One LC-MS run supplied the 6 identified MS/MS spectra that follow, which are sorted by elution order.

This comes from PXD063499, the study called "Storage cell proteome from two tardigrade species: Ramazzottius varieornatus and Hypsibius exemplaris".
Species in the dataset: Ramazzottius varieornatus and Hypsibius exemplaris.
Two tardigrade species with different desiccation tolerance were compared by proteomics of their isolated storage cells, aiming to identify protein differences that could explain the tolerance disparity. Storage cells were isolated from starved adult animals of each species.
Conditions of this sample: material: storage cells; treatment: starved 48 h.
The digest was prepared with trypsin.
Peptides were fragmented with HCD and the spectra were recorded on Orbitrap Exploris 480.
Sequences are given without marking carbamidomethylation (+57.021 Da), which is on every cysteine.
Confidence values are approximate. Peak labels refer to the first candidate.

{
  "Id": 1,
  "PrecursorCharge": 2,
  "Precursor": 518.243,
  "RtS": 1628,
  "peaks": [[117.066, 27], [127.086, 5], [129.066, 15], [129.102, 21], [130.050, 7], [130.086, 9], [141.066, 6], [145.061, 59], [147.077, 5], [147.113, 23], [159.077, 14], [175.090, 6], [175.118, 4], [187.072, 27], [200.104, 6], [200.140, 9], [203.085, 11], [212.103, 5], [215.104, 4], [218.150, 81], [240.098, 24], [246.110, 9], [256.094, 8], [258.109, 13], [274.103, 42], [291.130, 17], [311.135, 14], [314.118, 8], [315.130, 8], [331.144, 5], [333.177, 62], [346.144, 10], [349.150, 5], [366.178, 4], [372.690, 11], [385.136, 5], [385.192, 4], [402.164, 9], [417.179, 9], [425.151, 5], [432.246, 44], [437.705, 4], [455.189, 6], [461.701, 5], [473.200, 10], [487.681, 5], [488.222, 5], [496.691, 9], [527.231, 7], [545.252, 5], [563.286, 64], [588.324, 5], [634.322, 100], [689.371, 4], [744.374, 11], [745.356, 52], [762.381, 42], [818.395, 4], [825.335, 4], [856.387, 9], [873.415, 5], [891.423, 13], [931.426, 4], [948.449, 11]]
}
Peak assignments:
mz,ion
147.11,y1 +K
218.15,y2 +A
333.18,y3 +D
432.25,y4 +V
563.29,y5 +M
634.32,y6 +A
762.38,y7 +Q
891.42,y8 +E
948.45,y9 +G
145.06,b2 +SG
274.10,b3 +E
402.16,b4 +Q
473.20,b5 +A
129.10,y1-H2O
130.09,y1-NH3
200.14,y2-H2O
744.37,y7-H2O
745.36,y7-NH3
372.69,y7-H2O++
873.42,y8-H2O
437.71,y8-NH3++
931.43,y9-NH3
256.09,b3-H2O
385.14,b4-NH3
455.19,b5-H2O
117.07,a2
246.11,a3
159.08,internal-GE-CO
175.09,internal-AM-CO
187.07,internal-GE
200.10,internal-QA
203.09,internal-AM
215.10,internal-VD
240.10,internal-EQ-H2O
258.11,internal-EQ
315.13,internal-GEQ
331.14,internal-QAM
346.14,internal-MVD
417.18,internal-AMVD
Proposed peptide: SGEQAMVDAK
Confidence: 99%
PTMs: none; Formula: C41H70N12O17S; Share of listed intensity explained: 84%; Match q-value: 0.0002; From protein: Tardigrade-unique protein with predicted mitochondria targeting peptide 2 (ATPM2, A0A0E4AW71); Neutral mass: 1034.471 Da; Residues the ladder does not order: none

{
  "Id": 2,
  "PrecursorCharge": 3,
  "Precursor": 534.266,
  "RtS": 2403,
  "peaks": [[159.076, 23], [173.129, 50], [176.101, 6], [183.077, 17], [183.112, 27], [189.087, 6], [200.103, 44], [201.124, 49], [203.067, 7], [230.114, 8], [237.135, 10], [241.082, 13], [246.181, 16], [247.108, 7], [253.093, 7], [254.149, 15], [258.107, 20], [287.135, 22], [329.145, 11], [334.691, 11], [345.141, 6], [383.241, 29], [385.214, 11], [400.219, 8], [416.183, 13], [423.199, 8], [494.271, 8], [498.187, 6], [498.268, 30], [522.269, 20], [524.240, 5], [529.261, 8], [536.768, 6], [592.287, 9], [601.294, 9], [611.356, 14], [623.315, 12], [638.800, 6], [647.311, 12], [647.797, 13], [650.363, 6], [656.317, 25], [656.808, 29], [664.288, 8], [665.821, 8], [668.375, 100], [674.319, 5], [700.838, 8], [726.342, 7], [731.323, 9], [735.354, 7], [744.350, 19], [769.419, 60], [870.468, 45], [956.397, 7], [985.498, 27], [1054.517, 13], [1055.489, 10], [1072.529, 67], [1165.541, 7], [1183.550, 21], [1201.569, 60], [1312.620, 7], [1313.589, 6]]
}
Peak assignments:
mz,ion
246.18,y2 +VK
383.24,y3 +H
498.27,y4 +D
611.36,y5 +L
668.38,y6 +G
334.69,y6++
769.42,y7 +T
385.21,y7++
870.47,y8 +T
985.50,y9 +D
1072.53,y10 +S
536.77,y10++
1201.57,y11 +E
601.29,y11++
700.84,y13++ +AQ
744.35,y14++ +S
201.12,b2 +IS
400.22,b4 +AQ
529.26,b5 +E
731.32,b7 +SD
650.36,y6-H2O
1054.52,y10-H2O
1183.55,y11-H2O
592.29,y11-H2O++
656.32,y12-H2O++
656.81,y12-NH3++
735.35,y14-H2O++
183.11,b2-H2O
254.15,b3-H2O
173.13,a2
159.08,internal-SA
200.10,internal-AQ
203.07,internal-SD
230.11,internal-QE-CO
237.14,internal-HV
253.09,internal-DH
258.11,internal-QE
287.14,internal-SAQ
329.15,internal-AQE
345.14,internal-QES
423.20,internal-GLDH
Proposed peptide: ISAQESDTTGLDHVK
Confidence: 99%
PTMs: none; Formula: C66H109N19O27; Share of listed intensity explained: 82%; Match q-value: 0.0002; From protein: Vitellogenin domain-containing protein (RvY_01091-1, A0A1D1UL60); Neutral mass: 1599.776 Da; Residues the ladder does not order: A3-Q4, V14-K15

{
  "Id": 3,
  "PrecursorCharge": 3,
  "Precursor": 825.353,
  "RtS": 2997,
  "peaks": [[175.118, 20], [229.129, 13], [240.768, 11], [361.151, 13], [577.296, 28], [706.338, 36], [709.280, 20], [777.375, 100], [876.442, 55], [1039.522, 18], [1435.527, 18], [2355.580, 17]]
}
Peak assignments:
mz,ion
175.12,y1 +R
577.30,y5
706.34,y6 +E
777.38,y7 +A
876.44,y8 +V
709.28,b13-H2O++
Proposed peptide: ADENKTEDEDSNSYVAESSIDR
Confidence: 90%
PTMs: none; Formula: C98H152N28O47; Share of listed intensity explained: 74%; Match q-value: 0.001; From protein: Uncharacterized protein (RvY_00618-1, A0A1D1UEB5); Neutral mass: 2473.037 Da; Residues the ladder does not order: A1-Y14, S18-D21

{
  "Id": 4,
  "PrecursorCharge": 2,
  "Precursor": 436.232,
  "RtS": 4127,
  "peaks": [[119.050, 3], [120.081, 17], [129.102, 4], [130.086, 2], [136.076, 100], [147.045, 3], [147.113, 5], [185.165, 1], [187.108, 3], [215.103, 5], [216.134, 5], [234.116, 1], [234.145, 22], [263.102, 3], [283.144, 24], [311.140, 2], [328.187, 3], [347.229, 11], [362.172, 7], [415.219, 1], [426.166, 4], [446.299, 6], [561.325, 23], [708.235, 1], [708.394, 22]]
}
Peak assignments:
mz,ion
147.11,y1 +K
234.15,y2 +S
347.23,y3 +L
446.30,y4 +V
561.33,y5 +D
708.39,y6 +F
311.14,b2 +YF
426.17,b3 +D
129.10,y1-H2O
130.09,y1-NH3
216.13,y2-H2O
283.14,a2
187.11,internal-DV-CO
215.10,internal-DV
263.10,internal-FD
328.19,internal-DVL
362.17,internal-FDV
415.22,internal-DVLS
120.08,Imm-F
136.08,Imm-Y
Proposed peptide: YFDVLSK
Confidence: 99%
PTMs: none; Formula: C42H62N8O12; Share of listed intensity explained: 97%; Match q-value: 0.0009; From protein: RRM domain-containing protein (RvY_16379-1, A0A1D1VY90); Neutral mass: 870.449 Da; Residues the ladder does not order: none

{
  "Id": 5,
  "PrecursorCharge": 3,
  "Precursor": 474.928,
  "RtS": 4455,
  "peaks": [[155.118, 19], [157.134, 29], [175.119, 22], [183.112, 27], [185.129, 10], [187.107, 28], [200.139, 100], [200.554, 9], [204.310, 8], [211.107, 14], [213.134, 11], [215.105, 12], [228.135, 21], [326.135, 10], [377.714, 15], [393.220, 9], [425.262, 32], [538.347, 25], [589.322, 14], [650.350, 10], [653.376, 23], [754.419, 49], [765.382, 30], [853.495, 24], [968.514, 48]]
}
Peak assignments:
mz,ion
175.12,y1 +R
425.26,y3 +HI
213.13,y3++
538.35,y4 +I
653.38,y5 +D
754.42,y6 +T
377.71,y6++
853.50,y7 +V
968.51,y8 +D
228.14,b2 +NL
589.32,y10-H2O++
211.11,b2-NH3
200.14,a2
187.11,internal-VD-CO
215.11,internal-VD
Proposed peptide: NLQVDVTDIHIR
Confidence: 99%
PTMs: none; Formula: C61H103N19O20; Share of listed intensity explained: 73%; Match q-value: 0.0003; From protein: UBA domain-containing protein (RvY_06405-1, A0A1D1V837); Neutral mass: 1421.762 Da; Residues the ladder does not order: N1-L2, Q3-V4, H10-I11

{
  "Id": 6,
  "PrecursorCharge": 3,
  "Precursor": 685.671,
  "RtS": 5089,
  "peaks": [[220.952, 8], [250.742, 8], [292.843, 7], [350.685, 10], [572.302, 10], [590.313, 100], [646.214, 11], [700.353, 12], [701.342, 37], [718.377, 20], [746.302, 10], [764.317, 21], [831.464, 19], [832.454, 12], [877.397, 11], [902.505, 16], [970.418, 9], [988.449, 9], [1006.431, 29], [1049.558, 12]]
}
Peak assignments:
mz,ion
590.31,y6
718.38,y7 +Q
831.46,y8 +I
902.51,y9 +A
1049.56,y10 +F
764.32,b7
877.40,b8 +L
1006.43,b9 +E
572.30,y6-H2O
700.35,y7-H2O
701.34,y7-NH3
350.69,y7-H2O++
746.30,b7-H2O
988.45,b9-H2O
Proposed peptide: VTTM(+15.99)DAELEFAIQPSTTGK
Confidence: 90%
PTMs: oxidation on M4; Formula: C88H143N21O33S; Share of listed intensity explained: 85%; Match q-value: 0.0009; From protein: Moesin/ezrin/radixin homolog 1 (RvY_10516-1, A0A1D1VD02); Neutral mass: 2053.991 Da; Residues the ladder does not order: V1-E7, P14-K19